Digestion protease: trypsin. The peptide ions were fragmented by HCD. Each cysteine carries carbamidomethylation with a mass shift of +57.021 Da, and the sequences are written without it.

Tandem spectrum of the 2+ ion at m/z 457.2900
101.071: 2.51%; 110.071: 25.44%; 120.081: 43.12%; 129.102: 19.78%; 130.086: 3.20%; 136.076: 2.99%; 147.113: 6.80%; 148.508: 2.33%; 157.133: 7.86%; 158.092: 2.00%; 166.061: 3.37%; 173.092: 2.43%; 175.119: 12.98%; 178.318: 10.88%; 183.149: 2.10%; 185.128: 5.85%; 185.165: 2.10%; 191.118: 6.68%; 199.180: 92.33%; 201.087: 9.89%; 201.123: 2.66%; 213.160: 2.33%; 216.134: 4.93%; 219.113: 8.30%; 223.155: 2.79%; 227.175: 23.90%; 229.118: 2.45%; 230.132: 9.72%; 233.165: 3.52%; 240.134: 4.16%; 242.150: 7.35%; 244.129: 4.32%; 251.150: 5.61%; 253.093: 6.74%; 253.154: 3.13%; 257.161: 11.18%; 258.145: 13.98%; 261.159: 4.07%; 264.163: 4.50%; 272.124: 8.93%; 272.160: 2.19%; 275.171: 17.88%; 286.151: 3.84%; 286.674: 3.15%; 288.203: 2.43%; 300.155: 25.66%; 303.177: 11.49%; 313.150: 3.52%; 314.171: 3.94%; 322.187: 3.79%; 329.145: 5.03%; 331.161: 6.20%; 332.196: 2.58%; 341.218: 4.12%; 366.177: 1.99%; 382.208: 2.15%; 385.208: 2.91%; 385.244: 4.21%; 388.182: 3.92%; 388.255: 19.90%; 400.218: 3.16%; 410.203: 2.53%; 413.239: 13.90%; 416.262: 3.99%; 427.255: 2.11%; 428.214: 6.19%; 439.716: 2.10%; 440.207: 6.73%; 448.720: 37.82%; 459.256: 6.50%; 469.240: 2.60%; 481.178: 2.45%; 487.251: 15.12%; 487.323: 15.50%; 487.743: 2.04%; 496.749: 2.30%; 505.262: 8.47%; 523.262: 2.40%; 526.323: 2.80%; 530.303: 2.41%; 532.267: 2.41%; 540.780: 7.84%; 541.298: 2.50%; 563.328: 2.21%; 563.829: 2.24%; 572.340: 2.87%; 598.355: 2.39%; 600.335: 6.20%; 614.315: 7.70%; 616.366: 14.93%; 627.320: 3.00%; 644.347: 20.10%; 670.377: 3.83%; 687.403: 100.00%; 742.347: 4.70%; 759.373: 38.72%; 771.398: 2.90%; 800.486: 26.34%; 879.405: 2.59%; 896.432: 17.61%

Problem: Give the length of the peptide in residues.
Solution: Residues: 8.

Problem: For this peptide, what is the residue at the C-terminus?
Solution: K, lysine.

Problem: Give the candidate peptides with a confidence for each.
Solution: LLAEVLQK
Confidence: high

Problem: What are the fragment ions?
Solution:
687.40  y6
199.18  a2
800.49  y7
300.16  int. AEV
227.18  b2
388.26  y3
129.10  y1-H2O
275.17  y2
487.32  y4
616.37  y5
258.15  y2-NH3
413.24  int. LAEV
257.16  y2-H2O
147.11  y1
341.22  int. VLQ
314.17  int. LAE
670.38  y6-NH3
130.09  y1-NH3
526.32  b5
101.07  immonium Q
598.36  y5-H2O
427.26  b4